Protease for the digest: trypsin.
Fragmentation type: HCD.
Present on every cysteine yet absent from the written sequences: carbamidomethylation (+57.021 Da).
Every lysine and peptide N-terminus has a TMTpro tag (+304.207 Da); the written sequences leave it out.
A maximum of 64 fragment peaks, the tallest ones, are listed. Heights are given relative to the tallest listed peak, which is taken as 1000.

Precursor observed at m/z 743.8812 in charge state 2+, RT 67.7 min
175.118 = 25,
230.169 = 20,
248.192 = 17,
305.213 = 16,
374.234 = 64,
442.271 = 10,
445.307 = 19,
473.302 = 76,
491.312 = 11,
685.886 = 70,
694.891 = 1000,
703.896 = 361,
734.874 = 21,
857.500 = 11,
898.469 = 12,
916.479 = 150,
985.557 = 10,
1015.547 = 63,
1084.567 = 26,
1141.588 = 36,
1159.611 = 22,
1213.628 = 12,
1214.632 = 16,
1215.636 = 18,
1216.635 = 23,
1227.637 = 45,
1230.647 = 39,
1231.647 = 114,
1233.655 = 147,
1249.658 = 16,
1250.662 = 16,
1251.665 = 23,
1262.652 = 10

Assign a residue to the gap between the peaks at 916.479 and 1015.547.
They sit 99.068 apart, and that matches valine (V) (residue mass 99.068).

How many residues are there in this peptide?
Length: 11 residues.

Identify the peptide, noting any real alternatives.
S[+79.9663]VPSSLQASAR (firm)

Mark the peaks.
mz,ion
175.118,y1
305.213,cleaved tag
473.302,b2-H3PO4
694.891,p-H3PO4++
734.874,p-H2O++
857.500,b6-H3PO4
898.469,y9-H2O
916.479,y9
985.557,b7-H3PO4
1015.547,y10

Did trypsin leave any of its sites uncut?
It has none.

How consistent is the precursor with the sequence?
The m/z calculates to 743.8829, so the error is -2.3 ppm.